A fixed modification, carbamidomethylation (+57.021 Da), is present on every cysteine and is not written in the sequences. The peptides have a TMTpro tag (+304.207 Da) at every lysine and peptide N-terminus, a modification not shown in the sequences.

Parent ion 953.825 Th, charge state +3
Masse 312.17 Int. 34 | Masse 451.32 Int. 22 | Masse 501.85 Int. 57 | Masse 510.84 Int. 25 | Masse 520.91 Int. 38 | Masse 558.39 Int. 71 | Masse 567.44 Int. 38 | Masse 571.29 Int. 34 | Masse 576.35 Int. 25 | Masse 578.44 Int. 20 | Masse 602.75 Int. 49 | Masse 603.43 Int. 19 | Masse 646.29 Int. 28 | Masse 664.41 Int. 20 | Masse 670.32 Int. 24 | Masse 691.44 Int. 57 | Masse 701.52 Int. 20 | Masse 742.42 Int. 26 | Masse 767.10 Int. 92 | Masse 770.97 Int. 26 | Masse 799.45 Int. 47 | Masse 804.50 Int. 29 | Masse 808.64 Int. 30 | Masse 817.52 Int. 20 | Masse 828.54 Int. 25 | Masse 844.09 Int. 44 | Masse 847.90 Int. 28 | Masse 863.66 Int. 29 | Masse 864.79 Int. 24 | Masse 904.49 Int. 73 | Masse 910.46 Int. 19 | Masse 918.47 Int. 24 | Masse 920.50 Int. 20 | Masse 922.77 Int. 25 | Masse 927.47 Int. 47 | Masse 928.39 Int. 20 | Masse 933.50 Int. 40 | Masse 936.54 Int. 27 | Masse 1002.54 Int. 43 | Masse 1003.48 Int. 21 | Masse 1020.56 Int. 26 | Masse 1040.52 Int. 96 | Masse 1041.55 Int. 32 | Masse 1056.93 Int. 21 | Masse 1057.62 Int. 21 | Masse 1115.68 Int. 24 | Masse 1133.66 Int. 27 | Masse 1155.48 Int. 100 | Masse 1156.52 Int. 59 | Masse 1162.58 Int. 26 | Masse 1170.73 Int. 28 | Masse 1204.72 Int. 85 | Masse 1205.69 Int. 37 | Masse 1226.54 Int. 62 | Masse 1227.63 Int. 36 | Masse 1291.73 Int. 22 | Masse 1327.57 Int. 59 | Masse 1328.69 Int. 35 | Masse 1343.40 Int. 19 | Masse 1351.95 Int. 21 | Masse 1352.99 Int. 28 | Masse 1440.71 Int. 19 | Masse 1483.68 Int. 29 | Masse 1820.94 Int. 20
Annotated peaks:
- 312.17: y2 +HR
- 571.29: y5 +SGD
- 670.32: y6 +V
- 799.45: y7 +E
- 927.47: y8 +Q
- 1040.52: y9 +L
- 520.91: y9++
- 1155.48: y10 +D
- 578.44: y10++
- 1226.54: y11 +A
- 1327.57: y12 +T
- 664.41: y12++
- 1440.71: y13 +L
- 828.54: y15++ +SQ
- 920.50: y17++ +LA
- 576.35: b3 +TAV
- 691.44: b4 +D
- 804.50: b5 +L
- 933.50: b6 +E
- 1020.56: b7 +S
- 510.84: b7++
- 1133.66: b8 +L
- 567.44: b8++
- 1204.72: b9 +A
- 1291.73: b10 +S
- 767.10: b12++ +QL
- 817.52: b13++ +T
- 1343.40: b23++
- 558.39: b3-H2O
- 1002.54: b7-H2O
- 1115.68: b8-H2O
- 808.64: b13-H2O++
- 844.09: b14-H2O++
- 910.46: b15++ or y8-NH3
- 928.39: y8 isotope
- 1003.48: b7-H2O isotope
- 1041.55: y9 isotope
- 1156.52: y10 isotope
- 1205.69: b9 isotope
- 1328.69: y12 isotope
Matches:
1. TAVDLESLASQLTADLQEVSGDHR | 99%
PTMs: only the fixed ones; Intensity explained: 69%; Cleavages seen: 19 of 23; Measured neutral mass: 2858.453 Da; Order not fixed by the main ion series: T1-V3, S20-D22

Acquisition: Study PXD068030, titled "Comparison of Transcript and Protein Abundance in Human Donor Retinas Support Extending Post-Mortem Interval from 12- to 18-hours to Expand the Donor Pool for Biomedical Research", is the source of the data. Sample source (organism): Homo sapiens. Sample conditions: material: retina (macular punch inferior to fovea); mixed in multiplex: post-mortem interval 12 h and 18 h, 7 donors; fraction: high pH fraction 26% acetonitrile. Peptides were produced with trypsin as the protease. Peptides were fragmented with CID and the spectra were recorded on Orbitrap Eclipse. The fragment scans are low resolution (about ±0.5 m/z).